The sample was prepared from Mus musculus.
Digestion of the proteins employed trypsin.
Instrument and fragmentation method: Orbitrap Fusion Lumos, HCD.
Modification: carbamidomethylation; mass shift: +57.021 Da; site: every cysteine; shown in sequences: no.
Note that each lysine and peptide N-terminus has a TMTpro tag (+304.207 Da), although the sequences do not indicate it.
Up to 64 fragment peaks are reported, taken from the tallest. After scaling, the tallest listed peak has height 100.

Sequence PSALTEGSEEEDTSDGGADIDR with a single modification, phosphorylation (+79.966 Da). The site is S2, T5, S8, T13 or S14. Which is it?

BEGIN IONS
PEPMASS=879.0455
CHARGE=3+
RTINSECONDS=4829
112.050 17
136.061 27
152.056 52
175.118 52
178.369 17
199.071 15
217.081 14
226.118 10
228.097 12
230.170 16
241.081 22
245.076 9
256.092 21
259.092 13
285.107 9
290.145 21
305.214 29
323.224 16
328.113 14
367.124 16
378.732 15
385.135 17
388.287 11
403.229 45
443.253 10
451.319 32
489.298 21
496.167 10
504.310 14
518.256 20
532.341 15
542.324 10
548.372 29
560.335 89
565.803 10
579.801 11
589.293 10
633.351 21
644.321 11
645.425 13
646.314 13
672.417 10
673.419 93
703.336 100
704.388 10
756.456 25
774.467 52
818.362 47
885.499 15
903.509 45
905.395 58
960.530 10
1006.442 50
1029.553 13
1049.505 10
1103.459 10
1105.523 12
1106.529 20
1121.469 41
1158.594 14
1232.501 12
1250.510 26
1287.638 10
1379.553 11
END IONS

Compatible with b5 at 774.467, b6 at 903.509 and b7 at 960.530: S8. Not compatible: T5. y10 at 1006.442, y11 at 1121.469 and y12 at 1250.510 can be explained by S8 but not by T13. Take b3 at 560.335, b4 at 673.419 and b5 at 774.467: this evidence fits S8 and not S2. It is on S8, making the peptide PSALTEGS(ph)EEEDTSDGGADIDR.

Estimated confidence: 0.99
Matched peaks: 175.118 [y1] | 290.145 [y2] | 403.229 [y3] | 518.256 [y4] | 589.293 [y5] | 646.314 [y6] | 703.336 [y7] | 818.362 [y8] | 905.395 [y9] | 1006.442 [y10] | 1121.469 [y11] | 1250.510 [y12] | 1379.553 [y13] | 489.298 [b2] | 560.335 [b3] | 673.419 [b4] | 774.467 [b5] | 903.509 [b6] | 960.530 [b7] | 1103.459 [y11-18] | 1232.501 [y12-18] | 542.324 [b3-18] | 756.456 [b5-18] | 885.499 [b6-18] | 1029.553 [b8-98] | 1158.594 [b9-98] | 1287.638 [b10-98] | 532.341 [a3] | 645.425 [a4] | 199.071 [internal DT-18] | 217.081 [internal DT] | 241.081 [internal EE-18] | 245.076 [internal ED] | 259.092 [internal EE] | 305.214 [whole tag]